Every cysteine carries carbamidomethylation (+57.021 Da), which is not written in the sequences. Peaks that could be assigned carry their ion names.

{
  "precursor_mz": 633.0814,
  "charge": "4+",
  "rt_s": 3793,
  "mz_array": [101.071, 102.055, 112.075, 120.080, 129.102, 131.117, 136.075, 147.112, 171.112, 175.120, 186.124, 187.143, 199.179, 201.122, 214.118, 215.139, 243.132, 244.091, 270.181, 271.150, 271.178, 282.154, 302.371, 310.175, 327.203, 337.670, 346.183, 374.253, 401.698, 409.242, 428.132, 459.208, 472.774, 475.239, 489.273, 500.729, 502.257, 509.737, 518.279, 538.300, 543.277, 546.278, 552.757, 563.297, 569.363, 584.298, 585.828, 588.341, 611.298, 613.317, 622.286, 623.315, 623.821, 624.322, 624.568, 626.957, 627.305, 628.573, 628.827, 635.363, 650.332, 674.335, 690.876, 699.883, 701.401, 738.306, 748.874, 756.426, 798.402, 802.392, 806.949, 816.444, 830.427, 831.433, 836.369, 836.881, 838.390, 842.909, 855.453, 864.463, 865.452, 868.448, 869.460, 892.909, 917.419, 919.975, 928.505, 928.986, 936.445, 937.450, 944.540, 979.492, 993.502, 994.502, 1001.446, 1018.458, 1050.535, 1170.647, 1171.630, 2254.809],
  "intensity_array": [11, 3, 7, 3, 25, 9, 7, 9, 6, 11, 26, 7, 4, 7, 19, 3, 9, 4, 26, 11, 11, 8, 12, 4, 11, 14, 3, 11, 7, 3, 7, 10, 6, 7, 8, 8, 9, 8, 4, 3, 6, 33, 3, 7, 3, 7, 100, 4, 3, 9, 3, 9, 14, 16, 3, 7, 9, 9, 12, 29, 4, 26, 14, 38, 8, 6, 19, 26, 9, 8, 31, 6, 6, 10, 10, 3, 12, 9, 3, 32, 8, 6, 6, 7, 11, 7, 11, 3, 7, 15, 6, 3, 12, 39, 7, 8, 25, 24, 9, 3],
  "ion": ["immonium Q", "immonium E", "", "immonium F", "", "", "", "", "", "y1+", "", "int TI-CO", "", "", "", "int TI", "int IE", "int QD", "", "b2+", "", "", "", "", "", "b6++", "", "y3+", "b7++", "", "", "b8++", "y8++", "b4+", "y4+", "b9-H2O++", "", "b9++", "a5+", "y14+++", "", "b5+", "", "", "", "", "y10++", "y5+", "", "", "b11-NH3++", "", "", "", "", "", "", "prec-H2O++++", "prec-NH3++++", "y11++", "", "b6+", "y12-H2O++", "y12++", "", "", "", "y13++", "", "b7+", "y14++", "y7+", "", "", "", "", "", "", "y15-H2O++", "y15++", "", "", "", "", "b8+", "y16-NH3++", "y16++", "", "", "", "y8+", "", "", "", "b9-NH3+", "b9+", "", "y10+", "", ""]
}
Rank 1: NRFGAQQDTIEVPEKDLVDKAR [almost certain, 99%]
Elemental formula: C108H177N33O37; Theoretical neutral mass: 2528.2983 Da; Precursor error: -0.7 ppm; Share of listed intensity explained: 52%; Species: Homo sapiens; Measured neutral mass: 2528.296 Da; Residues the ladder does not order: N1-R2, F3-G4, P13-E14, D16-L17, K20-A21

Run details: Organism(s): Homo sapiens. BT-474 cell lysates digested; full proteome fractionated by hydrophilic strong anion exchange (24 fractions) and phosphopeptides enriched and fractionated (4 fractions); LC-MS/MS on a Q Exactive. Sample details: material: cultured breast cancer cells. Cleaved with trypsin. The peptide ions were fragmented by HCD.